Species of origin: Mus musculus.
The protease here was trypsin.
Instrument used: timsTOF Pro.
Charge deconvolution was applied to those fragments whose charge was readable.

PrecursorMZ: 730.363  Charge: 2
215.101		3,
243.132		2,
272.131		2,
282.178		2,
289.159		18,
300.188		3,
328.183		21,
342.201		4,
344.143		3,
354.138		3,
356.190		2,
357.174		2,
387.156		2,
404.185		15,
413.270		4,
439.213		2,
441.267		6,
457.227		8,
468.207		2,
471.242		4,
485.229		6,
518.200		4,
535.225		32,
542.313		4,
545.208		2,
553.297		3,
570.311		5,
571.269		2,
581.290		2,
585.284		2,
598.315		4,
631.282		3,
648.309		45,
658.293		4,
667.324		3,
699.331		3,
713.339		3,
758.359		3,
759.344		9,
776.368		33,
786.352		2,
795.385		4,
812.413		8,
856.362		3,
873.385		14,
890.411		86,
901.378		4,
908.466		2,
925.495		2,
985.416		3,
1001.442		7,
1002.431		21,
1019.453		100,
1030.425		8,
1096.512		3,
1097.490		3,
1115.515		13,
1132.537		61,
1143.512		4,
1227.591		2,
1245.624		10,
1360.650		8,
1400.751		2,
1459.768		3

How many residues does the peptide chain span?
Its length is 12 residues.

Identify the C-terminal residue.
R, arginine.

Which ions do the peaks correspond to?
215.10 is b2, 243.13 is LE internal, 272.13 is y2-NH3, 289.16 is y2, 300.19 is a3, 328.18 is b3, 342.20 is DIL internal, 356.19 is NQL internal, 357.17 is LEN internal, 387.16 is y3-NH3, 404.19 is y3, 441.27 is b4, 471.24 is DILE internal, 518.20 is y4-NH3, 535.23 is y4, 542.31 is a5, 570.31 is b5, 631.28 is y5-NH3, 648.31 is y5, 667.32 is b6-NH3, 758.36 is y6-H2O, 759.34 is y6-NH3, 776.37 is y6, 795.39 is b7-NH3, 812.41 is b7, 873.39 is y7-NH3, 890.41 is y7, 908.47 is b8-NH3, 925.50 is b8, 1001.44 is y8-H2O, 1002.43 is y8-NH3, 1019.45 is y8, 1115.52 is y9-NH3, 1132.54 is y9, 1227.59 is y10-H2O, 1245.62 is y10, 1360.65 is y11

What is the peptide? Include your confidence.
VDILENQLMDNR
Assignment confidence: 0.99
Could also be: -

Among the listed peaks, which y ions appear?
y2, y3, y4, y5, y6, y7, y8, y9, y10 and y11.

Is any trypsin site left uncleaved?
Zero missed sites.